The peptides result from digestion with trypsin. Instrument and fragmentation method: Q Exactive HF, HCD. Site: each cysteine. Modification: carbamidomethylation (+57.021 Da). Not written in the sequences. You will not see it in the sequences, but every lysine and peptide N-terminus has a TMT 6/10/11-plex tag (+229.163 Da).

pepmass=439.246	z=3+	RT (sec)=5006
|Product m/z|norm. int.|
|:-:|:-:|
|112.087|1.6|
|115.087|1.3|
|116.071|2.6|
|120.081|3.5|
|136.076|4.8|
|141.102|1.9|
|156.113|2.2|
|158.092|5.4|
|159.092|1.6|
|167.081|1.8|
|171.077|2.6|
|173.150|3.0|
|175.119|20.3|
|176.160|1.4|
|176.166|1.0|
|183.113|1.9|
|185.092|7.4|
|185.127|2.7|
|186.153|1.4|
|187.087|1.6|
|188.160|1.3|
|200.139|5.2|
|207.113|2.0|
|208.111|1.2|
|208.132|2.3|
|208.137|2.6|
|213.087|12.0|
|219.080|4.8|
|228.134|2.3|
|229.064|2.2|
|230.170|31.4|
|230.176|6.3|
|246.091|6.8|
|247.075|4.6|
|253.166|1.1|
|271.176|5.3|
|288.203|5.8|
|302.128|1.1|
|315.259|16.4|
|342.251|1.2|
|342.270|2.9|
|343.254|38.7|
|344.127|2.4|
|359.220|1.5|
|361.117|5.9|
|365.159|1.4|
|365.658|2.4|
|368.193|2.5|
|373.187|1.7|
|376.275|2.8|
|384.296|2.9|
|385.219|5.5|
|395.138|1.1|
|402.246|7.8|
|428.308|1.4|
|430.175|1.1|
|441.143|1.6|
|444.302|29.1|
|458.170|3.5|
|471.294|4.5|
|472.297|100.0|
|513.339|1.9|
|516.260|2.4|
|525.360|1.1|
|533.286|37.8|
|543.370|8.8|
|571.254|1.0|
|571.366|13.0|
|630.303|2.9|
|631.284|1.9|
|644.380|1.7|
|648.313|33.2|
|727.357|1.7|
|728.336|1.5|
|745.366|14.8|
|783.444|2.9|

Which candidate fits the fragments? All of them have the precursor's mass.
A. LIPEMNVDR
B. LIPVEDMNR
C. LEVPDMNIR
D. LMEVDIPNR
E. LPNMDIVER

Candidate C. Matched b and y fragment ions: 2 for A, 2 for B, 11 for C, 2 for D and 2 for E.

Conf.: 0.99
Explained peaks: 175.12 [y1]; 288.20 [y2]; 402.25 [y3]; 533.29 [y4]; 648.31 [y5]; 745.37 [y6]; 373.19 [y6++]; 343.25 [b1]; 472.30 [b2]; 571.37 [b3]; 783.44 [b5]; 158.09 [y1-NH3]; 271.18 [y2-NH3]; 385.22 [y3-NH3]; 516.26 [y4-NH3]; 630.30 [y5-H2O]; 631.28 [y5-NH3]; 727.36 [y6-H2O]; 728.34 [y6-NH3]; 315.26 [a1]; 444.30 [a2]; 543.37 [a3]; 185.09 [int. PD-CO]; 200.14 [int. NI-CO]; 213.09 [int. PD]; 219.08 [int. DM-CO]; 228.13 [int. NI]; 246.09 [int. MN]; 247.08 [int. DM]; 344.13 [int. PDM]; 361.12 [int. DMN]; 458.17 [int. PDMN]; 571.25 [int. PDMNI]; 112.09 [imm(R-NH3)]; 230.17 [whole tag]